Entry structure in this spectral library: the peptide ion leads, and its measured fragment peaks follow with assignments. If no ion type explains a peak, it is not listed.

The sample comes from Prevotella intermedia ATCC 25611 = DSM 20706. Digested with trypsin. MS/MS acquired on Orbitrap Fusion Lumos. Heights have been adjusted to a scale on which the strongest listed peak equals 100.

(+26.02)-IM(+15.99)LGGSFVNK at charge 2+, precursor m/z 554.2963
84.0810	11	K-NH3 immonium
86.0966	61	L/I immonium
112.1122	17	a1
120.0813	56	F immonium
129.1028	68	y1-H2O
130.0867	16	y1-NH3
147.1129	17	y1
223.1450	18	b2-CH4SO
244.1295	11	y2-NH3
261.1575	49	y2
287.1443	100	b2
360.2268	18	y3
400.2291	25	b3
457.2507	10	b4
514.2704	14	b5
522.3019	65	precursor-CH4SO^2
708.3733	62	y7
730.3607	11	b7-H2O
821.4575	82	y8
Match confidence: 90%

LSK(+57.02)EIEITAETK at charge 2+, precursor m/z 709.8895
102.0546	5	E immonium
129.1019	31	y1-H2O
130.0859	12	y1-NH3
147.1125	33	y1
173.0917	7	internal TA
173.1281	12	a2
201.0867	4	internal AE
201.1232	9	b2
215.1389	5	internal IT
230.1497	17	y2-H2O
243.1339	6	internal EI
248.1603	84	y2
273.1556	13	internal SK(+57.02)
284.1244	6	internal TAE-H2O
302.1346	9	internal TAE
315.1661	6	internal K(+57.02)E
359.1923	20	y3-H2O
369.2124	9	b3-NH3
372.1762	6	internal EIE
377.2029	22	y3
386.2399	9	b3
402.1982	14	internal SK(+57.02)E
403.1806	4	internal TAET
415.2179	5	internal EITA
428.2513	6	internal K(+57.02)EI
448.2399	29	y4
477.2680	7	b8-H2O^2
486.2721	5	b8^2
487.2867	11	a4
497.2716	7	b4-H2O
498.2560	13	b4-NH3
512.7885	5	b9-H2O^2
515.2822	56	b4
549.2877	54	y5
557.2934	5	internal K(+57.02)EIE
586.3090	5	b10^2
600.3714	5	a5
609.8319	89	y10^2
628.3660	24	b5
636.8388	4	b11^2
644.3378	17	y11-H2O^2
653.3484	83	y11^2
662.3713	36	y6
700.8846	27	precursor-H2O^2
729.4127	5	a6
739.3980	5	b6-H2O
740.3839	9	b6-NH3
757.4083	45	b6
773.4045	7	y7-H2O
791.4135	76	y7
870.4920	23	b7
886.4871	7	y8-H2O
904.4972	92	y8
953.5266	8	b8-H2O
1015.5291	20	y9-H2O
1024.5668	8	b9-H2O
1033.5394	100	y9
1042.5773	11	b9
1171.6187	17	b10
1218.6553	14	y10
1305.6904	7	y11
Match confidence: 90%